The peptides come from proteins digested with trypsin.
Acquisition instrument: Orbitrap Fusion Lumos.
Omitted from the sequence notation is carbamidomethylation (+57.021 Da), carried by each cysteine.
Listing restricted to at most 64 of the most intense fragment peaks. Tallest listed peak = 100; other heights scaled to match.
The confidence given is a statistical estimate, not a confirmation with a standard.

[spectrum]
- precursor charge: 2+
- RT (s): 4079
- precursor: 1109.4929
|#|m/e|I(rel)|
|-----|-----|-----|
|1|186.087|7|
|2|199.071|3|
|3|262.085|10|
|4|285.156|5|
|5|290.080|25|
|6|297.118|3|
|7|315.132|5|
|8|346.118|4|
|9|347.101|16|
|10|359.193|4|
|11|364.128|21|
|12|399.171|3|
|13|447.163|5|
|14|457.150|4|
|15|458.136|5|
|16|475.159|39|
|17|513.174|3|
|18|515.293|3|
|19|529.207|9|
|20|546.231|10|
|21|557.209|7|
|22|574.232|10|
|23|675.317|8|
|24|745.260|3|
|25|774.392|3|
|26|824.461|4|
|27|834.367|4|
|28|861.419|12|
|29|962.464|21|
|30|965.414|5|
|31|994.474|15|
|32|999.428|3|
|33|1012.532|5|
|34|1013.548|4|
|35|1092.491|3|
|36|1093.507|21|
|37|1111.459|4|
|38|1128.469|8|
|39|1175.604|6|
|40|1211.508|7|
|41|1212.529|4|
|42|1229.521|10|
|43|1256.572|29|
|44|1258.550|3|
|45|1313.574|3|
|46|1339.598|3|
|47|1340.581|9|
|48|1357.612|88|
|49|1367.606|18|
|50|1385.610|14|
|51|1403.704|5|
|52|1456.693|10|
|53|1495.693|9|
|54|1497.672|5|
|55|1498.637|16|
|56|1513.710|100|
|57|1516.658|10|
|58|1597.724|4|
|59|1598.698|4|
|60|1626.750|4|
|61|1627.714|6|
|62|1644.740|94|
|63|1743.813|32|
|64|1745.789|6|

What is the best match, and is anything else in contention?
CEGQVMGVTYMTSVCRPDK
Chance of being right: 99%

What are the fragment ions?
internal-GQ = 186.09; a2 = 262.09; internal-GQV = 285.16; b2 = 290.08; internal-EGQ-H2O = 297.12; internal-EGQ = 315.13; b3 = 347.10; y3 = 359.19; a4 = 447.16; b4-H2O = 457.15; b4-NH3 = 458.14; b4 = 475.16; y4 = 515.29; a5 = 546.23; b5-NH3 = 557.21; b5 = 574.23; y5 = 675.32; b7-NH3 = 745.26; y6 = 774.39; y7 = 861.42; y8 = 962.46; y9 = 1093.51; y10 = 1256.57; y11-H2O = 1339.60; y11-NH3 = 1340.58; y11 = 1357.61; y12 = 1456.69; y13-H2O = 1495.69; y13 = 1513.71; y14-H2O = 1626.75; y14-NH3 = 1627.71; y14 = 1644.74; y15 = 1743.81

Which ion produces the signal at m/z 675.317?
m/z 675.317: y5, the last 5 residues (CRPDK), charge 1+.

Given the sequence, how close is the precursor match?
The calculated value is m/z 1109.4916, and the resulting error is +1.2 ppm.